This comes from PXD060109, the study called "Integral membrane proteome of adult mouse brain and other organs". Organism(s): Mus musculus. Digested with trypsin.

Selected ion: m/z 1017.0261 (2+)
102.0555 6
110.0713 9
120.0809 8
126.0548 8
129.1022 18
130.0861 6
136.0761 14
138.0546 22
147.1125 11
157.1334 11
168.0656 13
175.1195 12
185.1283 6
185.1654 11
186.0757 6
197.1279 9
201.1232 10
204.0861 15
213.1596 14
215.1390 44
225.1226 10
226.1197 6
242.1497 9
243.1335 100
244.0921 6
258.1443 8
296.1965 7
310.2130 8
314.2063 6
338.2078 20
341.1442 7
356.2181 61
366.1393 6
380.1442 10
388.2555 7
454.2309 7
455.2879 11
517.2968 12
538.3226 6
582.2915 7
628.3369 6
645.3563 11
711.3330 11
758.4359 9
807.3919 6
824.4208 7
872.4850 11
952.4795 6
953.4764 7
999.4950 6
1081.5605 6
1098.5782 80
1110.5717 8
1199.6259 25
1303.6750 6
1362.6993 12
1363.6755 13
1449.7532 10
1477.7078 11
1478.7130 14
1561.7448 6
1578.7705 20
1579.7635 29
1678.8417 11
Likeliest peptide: EIIVTDYTPQ(+0.98)NLQELQK
Posterior probability: 0.80
Runners-up: EIIVTDYTPQN(+0.98)LQELQK (prob. 0.20)
Source protein: Indolethylamine N-methyltransferase (Inmt, P40936)
Species: Mus musculus
Precursor neutral mass: 2032.038 Da
Fragment annotation for the leading candidate:
  147.1125 y1
  388.2555 y3
  517.2968 y4
  645.3563 y5
  758.4359 y6
  872.4850 y7
  1098.5782 y9
  1199.6259 y10
  1362.6993 y11
  1477.7078 y12
  1578.7705 y13
  243.1335 b2
  356.2181 b3
  455.2879 b4
  129.1022 y1-H2O
  130.0861 y1-NH3
  258.1443 y2-NH3
  628.3369 y5-NH3
  1081.5605 y9-NH3
  1561.7448 y13-NH3
  225.1226 b2-H2O
  338.2078 b3-H2O
  538.3226 b5-H2O
  102.0555 a1
  215.1390 a2
  185.1654 int IV-CO
  201.1232 int VT
  213.1596 int IV
  242.1497 int LQ
  244.0921 int Q(+0.98)N
  296.1965 int IVT-H2O
  314.2063 int IVT
  341.1442 int PQ(+0.98)N
  380.1442 int TDY
  454.2309 int PQ(+0.98)NL
  582.2915 int PQ(+0.98)NLQ
  711.3330 int PQ(+0.98)NLQE
  136.0761 immonium Y
  1478.7130 y12+i
  1579.7635 y13+i